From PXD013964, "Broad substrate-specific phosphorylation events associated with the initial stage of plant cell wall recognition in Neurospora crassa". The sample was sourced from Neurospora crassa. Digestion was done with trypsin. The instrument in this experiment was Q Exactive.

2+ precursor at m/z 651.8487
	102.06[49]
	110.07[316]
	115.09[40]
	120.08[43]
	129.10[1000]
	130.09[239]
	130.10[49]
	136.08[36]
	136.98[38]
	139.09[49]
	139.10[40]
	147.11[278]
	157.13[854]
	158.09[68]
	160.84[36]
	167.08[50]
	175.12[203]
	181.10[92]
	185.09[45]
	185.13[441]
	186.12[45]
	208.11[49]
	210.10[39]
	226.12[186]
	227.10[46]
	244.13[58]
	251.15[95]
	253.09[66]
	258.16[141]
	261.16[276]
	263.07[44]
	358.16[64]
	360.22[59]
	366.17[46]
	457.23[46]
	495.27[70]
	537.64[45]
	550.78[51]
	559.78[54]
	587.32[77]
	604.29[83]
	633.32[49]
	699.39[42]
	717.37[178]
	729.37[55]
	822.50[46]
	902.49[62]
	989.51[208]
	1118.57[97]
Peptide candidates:
1) ALESGKLDEVNK, almost certain, 99%
Molecular formula: C55H95N15O21
Matched intensity: 66%
Protein: Hsp90 chaperone protein kinase-targeting subunit (NCU00472, Q7RXX3)
Protein's organism: Neurospora crassa
Measured neutral mass: 1301.683 Da
Fragment annotation: 129.10: y1-H2O, 157.13: a2, 185.13: b2, 147.11: y1, 261.16: y2, 130.09: y1-NH3, 989.51: y9, 717.37: y6, 1118.57: y10, 604.29: y5, 495.27: y9^2+, 358.16: int LDE, 902.49: y8, 360.22: y3, 244.13: y2-NH3, 559.78: y10^2+, 550.78: y10-H2O^2+, 457.23: int LDEV, 186.12: int GK